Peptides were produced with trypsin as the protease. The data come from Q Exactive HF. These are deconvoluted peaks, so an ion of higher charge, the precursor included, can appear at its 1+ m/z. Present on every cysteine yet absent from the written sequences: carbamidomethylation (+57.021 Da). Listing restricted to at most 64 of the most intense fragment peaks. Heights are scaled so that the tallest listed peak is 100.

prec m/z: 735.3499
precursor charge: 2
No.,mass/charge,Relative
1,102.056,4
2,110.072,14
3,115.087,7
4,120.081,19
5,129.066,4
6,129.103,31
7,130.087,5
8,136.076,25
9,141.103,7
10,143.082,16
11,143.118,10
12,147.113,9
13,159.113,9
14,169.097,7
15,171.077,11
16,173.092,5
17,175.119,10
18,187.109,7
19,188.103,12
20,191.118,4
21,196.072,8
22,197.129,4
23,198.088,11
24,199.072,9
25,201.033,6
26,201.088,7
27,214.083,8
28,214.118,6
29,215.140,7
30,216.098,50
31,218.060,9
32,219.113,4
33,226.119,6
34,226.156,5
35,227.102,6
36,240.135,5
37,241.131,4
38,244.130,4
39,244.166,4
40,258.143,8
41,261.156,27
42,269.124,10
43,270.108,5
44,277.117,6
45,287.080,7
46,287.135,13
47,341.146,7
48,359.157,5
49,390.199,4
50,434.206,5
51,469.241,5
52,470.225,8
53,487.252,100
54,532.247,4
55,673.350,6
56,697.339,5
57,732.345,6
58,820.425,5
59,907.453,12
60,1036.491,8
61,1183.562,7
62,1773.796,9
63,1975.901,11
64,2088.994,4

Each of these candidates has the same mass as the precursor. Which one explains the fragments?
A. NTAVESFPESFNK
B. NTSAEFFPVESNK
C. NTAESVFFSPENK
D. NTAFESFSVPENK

Choice D (NTAFESFSVPENK). Matched b and y ions per candidate: 5 for A, 5 for B, 7 for C and 12 for D.

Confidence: 0.99
Interpreted peaks:
  102.056 immonium E
  120.081 immonium F
  129.103 y1-H2O+
  130.087 y1-NH3+
  147.113 y1+
  159.113 internal SV-CO
  169.097 internal SV-H2O
  173.092 internal TA
  187.109 internal SV
  188.103 a2+
  191.118 internal AF-CO
  197.129 internal VP
  198.088 b2-H2O+
  199.072 b2-NH3+
  216.098 b2+
  219.113 internal AF
  227.102 internal PE
  244.130 y2-NH3+
  261.156 y2+
  269.124 b3-H2O+
  270.108 b3-NH3+
  277.117 internal FE
  287.135 b3+
  341.146 internal PEN
  390.199 y3+
  434.206 b4+
  469.241 y4-H2O+
  470.225 y4-NH3+
  487.252 y4+
  673.350 y6+
  820.425 y7+
  907.453 y8+
  1036.491 y9+
  1183.562 y10+